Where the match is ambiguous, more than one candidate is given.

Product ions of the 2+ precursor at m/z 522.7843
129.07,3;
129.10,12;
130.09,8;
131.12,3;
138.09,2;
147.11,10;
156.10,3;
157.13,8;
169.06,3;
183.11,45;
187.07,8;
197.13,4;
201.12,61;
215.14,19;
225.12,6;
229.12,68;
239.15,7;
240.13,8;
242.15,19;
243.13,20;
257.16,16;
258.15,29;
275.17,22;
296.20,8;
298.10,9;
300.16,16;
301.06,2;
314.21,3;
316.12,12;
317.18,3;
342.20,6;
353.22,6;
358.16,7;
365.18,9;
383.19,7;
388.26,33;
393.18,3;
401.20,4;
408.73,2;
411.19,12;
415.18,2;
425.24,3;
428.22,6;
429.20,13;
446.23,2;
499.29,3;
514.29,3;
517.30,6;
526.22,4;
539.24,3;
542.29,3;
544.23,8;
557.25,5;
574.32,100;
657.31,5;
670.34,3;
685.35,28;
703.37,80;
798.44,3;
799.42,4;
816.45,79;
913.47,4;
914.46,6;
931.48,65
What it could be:
1) IDIEGELQK [0.99]
Modified residues: none | Calculated mass: 1043.5499 Da | Error: +4.0 ppm | Explained intensity: 82% | Species: Homo sapiens
Ions assigned:
129.07,3 = unassigned;
129.10,12 = y1-H2O;
130.09,8 = y1-NH3;
131.12,3 = unassigned;
138.09,2 = unassigned;
147.11,10 = y1;
156.10,3 = unassigned;
157.13,8 = unassigned;
169.06,3 = int. EG-H2O;
183.11,45 = unassigned;
187.07,8 = int. EG;
197.13,4 = unassigned;
201.12,61 = a2;
215.14,19 = int. IE-CO;
225.12,6 = int. IE-H2O;
229.12,68 = b2;
239.15,7 = unassigned;
240.13,8 = unassigned;
242.15,19 = int. LQ;
243.13,20 = int. IE;
257.16,16 = y2-H2O;
258.15,29 = y2-NH3;
275.17,22 = y2;
296.20,8 = unassigned;
298.10,9 = int. EGE-H2O;
300.16,16 = int. IEG;
301.06,2 = unassigned;
314.21,3 = a3;
316.12,12 = int. EGE;
317.18,3 = unassigned;
342.20,6 = b3;
353.22,6 = unassigned;
358.16,7 = int. DIE;
365.18,9 = unassigned;
383.19,7 = unassigned;
388.26,33 = y3;
393.18,3 = unassigned;
401.20,4 = unassigned;
408.73,2 = y7^2;
411.19,12 = unassigned;
415.18,2 = int. DIEG;
425.24,3 = unassigned;
428.22,6 = int. GELQ;
429.20,13 = int. IEGE;
446.23,2 = unassigned;
499.29,3 = y4-H2O;
514.29,3 = unassigned;
517.30,6 = y4;
526.22,4 = unassigned;
539.24,3 = unassigned;
542.29,3 = unassigned;
544.23,8 = unassigned;
557.25,5 = unassigned;
574.32,100 = y5;
657.31,5 = b6;
670.34,3 = unassigned;
685.35,28 = y6-H2O;
703.37,80 = y6;
798.44,3 = y7-H2O;
799.42,4 = y7-NH3;
816.45,79 = y7;
913.47,4 = y8-H2O;
914.46,6 = y8-NH3;
931.48,65 = y8

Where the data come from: The biological material was derived from Homo sapiens. Spectra were acquired by HCD fragmentation.